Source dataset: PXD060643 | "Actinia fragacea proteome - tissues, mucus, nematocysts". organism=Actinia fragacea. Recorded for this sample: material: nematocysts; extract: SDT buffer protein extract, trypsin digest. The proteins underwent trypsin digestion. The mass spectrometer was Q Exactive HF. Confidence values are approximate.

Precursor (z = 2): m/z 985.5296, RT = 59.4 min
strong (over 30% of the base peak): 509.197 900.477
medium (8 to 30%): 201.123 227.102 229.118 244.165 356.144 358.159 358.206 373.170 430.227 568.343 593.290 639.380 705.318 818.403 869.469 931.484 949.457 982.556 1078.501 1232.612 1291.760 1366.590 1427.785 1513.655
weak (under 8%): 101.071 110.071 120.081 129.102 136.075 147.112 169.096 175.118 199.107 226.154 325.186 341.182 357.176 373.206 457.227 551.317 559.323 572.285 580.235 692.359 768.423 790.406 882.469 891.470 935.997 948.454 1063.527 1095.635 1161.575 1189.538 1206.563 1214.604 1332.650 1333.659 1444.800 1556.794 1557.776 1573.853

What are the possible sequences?
TAPEEHPILLTEAPLNPK [very high]

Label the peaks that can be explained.
immonium H (110.071), y1-H2O (129.102), y1 (147.112), y2-H2O (226.154), y2 (244.165), PLN internal (325.186), y3-NH3 (341.182), PEE internal (356.144), y3 (358.206), y5-NH3 (551.317), y5 (568.343), y6 (639.380), y7 (768.423), y8 (869.469), y9 (982.556), y10 (1095.635)

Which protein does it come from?
Actin, cytoplasmic-like (LOC116294018, A0A6P8HXS0, Actinia tenebrosa), residues 97 to 114.